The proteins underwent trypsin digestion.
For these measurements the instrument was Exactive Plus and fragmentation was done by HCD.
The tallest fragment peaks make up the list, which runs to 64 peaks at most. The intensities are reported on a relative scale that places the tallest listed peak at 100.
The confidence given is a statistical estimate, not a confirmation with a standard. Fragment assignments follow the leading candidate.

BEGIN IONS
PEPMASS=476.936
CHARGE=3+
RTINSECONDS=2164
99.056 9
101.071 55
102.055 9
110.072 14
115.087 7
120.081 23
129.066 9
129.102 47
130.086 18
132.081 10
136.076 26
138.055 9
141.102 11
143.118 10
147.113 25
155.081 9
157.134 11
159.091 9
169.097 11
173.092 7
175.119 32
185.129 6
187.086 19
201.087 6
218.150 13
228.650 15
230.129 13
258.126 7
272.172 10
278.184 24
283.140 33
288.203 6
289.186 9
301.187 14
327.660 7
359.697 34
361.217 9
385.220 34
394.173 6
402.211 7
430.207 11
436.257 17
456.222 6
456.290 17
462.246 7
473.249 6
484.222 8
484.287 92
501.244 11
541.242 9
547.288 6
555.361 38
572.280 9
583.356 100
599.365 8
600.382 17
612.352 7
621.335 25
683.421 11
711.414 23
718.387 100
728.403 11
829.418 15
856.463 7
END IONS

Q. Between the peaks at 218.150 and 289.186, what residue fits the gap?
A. The peaks are 71.036 apart, matching alanine (A) with residue mass 71.037.

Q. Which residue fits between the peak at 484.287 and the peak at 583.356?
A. With a residue mass of 99.068, valine (V) matches the gap of 99.069.

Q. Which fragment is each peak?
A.
mz,ion
147.113,y1 +K
218.150,y2 +A
289.186,y3 +A
436.257,y4 +F
621.335,y6 +GQ
718.387,y7 +P
359.697,y7++
385.220,b3 +LRD
484.287,b4 +V
583.356,b5 +V
711.414,b6 +Q
129.102,y1-H2O
130.086,y1-NH3
547.288,y5-NH3
829.418,y8-NH3
456.290,a4
555.361,a5
683.421,a6
155.081,int(PG)
283.140,int(QPG)
430.207,int(PGQF)
501.244,int(PGQFA)
572.280,int(PGQFAA)
101.071,imm. Q
120.081,imm. F

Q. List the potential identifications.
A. LRDVVQPGQFAAK
Estimated probability: 0.99
Could also be: none close

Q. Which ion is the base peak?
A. Peak at m/z 583.356, assigned b5: the first 5 residues (LRDVV), charge 1+.